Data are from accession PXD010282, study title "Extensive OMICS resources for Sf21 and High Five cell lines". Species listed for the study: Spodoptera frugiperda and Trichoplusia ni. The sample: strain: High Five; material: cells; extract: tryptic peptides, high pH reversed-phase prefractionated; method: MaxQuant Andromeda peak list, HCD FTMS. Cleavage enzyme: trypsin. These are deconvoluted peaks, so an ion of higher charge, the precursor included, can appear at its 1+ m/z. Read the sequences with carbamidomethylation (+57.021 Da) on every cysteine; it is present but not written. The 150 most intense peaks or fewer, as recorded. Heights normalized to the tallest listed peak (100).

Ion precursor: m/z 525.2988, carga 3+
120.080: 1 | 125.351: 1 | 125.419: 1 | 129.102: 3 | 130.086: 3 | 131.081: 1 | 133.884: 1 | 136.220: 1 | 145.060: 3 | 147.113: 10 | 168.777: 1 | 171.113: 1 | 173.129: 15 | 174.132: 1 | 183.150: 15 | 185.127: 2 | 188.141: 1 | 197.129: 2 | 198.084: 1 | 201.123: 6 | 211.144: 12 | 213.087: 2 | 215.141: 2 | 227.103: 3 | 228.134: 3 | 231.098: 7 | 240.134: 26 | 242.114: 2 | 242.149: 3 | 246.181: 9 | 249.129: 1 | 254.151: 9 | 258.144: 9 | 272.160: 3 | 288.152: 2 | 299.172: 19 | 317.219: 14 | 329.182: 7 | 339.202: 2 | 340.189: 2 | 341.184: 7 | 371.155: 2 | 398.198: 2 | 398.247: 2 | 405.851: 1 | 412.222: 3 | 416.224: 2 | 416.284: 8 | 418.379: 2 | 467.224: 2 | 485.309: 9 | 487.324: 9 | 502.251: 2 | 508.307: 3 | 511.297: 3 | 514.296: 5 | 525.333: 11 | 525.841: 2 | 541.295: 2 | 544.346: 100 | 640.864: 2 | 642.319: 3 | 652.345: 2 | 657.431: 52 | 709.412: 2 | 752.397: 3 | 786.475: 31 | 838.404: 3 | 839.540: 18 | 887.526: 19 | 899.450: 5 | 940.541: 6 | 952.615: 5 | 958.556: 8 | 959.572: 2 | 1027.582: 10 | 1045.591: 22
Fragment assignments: 129.102 is y1-H2O | 130.086 is y1-NH3 | 145.060 is b2 | 147.113 is y1 | 171.113 is LG internal | 173.129 is SL-CO internal | 174.132 is SL-CO internal isotope | 185.127 is LA internal | 201.123 is SL internal | 213.087 is TE-H2O internal | 228.134 is GAV internal | 231.098 is TE internal | 240.134 is b3-H2O | 242.149 is LGA internal | 246.181 is y2 | 254.151 is SLA-H2O internal | 258.144 is b3 | 272.160 is SLA internal | 299.172 is GAVA internal | 317.219 is y3 | 329.182 is b4 | 398.198 is b5-H2O | 416.284 is y4 | 487.324 is y5 | 514.296 is y11-H2O++ | 544.346 is y6 | 657.431 is y7 | 786.475 is y8 | 887.526 is y9 | 899.450 is b10-H2O | 940.541 is y10-H2O | 958.556 is y10 | 1027.582 is y11-H2O | 1045.591 is y11
Sequence: GSLASLSATELGAVAVK, very strong
Chemical formula: C68H120N18O24; Bonds covered: 14 of 16; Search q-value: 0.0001; Observed mass: 1572.875 Da; Residues the ladder does not order: G1-S2, S5-L6